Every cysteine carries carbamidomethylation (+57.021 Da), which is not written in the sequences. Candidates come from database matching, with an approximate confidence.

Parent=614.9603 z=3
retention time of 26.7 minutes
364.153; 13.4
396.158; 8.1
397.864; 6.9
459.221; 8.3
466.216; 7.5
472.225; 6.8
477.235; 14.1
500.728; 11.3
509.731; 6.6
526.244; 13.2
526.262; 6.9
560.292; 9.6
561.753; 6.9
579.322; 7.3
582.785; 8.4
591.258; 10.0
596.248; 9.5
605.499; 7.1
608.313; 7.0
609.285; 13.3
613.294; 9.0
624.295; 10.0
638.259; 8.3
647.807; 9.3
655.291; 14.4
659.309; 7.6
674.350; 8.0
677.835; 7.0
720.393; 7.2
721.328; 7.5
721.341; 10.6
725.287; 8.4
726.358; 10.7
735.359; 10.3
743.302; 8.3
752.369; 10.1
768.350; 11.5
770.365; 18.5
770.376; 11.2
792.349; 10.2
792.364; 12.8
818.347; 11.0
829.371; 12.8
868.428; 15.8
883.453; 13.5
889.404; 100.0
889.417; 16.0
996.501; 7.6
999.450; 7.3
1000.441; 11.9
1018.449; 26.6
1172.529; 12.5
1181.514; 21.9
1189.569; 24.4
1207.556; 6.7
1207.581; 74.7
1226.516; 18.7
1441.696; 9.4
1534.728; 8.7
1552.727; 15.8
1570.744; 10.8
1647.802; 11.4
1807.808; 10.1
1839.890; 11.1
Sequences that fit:
1) GKSEFIYEPHQ(deam)YSEK	99%
Formula: C84H119N19O28
Bonds covered: 9 of 14
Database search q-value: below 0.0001
Neutral mass: 1841.859 Da
Assignments:
mz,ion
364.153,int(SEF)
477.235,int(SEFI)
500.728,y8-H2O++
509.731,y8++
526.244,y4+
526.262,b9++
591.258,y9++
609.285,prec-NH3+++
638.259,y5-NH3+
647.807,y10++
655.291,y5+
659.309,b11++
721.341,y11++
743.302,int(PHQ(deam)YSE)
792.349,y6+
829.371,y13++
889.404,y7+
1000.441,y8-H2O+
1018.449,y8+
1181.514,y9+

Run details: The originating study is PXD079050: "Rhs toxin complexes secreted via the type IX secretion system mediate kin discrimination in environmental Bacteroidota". Sampled organism(s): Chryseobacterium nematophagum. The protease used was trypsin. The experiment used timsTOF HT as its mass spectrometer.